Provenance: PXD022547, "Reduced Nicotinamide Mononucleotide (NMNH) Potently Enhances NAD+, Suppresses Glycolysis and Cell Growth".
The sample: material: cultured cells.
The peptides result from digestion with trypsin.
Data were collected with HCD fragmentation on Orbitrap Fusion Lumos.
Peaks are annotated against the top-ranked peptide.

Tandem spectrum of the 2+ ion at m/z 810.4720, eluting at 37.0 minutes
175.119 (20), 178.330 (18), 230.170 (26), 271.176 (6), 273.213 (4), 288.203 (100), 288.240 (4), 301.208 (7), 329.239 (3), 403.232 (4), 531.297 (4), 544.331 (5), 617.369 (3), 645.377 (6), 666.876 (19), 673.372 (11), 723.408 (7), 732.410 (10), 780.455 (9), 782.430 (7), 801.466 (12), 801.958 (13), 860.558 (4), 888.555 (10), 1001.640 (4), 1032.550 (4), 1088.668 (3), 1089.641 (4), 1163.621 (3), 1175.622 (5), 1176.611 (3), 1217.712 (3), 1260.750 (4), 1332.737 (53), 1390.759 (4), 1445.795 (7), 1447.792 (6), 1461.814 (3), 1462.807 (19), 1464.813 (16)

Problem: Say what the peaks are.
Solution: 175.12 is y1, 230.17 is tag ion, 271.18 is y2-NH3, 273.21 is a1, 288.20 is y2, 301.21 is b1, 403.23 is y3, 531.30 is b3, 666.88 is b8^2, 723.41 is b9^2, 801.47 is precursor-H2O^2, 801.96 is precursor-NH3^2, 860.56 is a4, 888.56 is b4, 1001.64 is b5, 1088.67 is b6, 1089.64 is y7, 1217.71 is b7, 1332.74 is b8

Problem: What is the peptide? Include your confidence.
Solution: [+229.1629]-ATEK[+229.1629]ISEDLR 99%

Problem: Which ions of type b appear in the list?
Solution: b1, b3, b4, b5, b6, b7, b8 and b9.

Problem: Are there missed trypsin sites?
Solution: 1, located after K4.

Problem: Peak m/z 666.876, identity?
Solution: The signal at m/z 666.876 corresponds to b8^2, namely the first 8 residues (ATEKISED), charge 2+.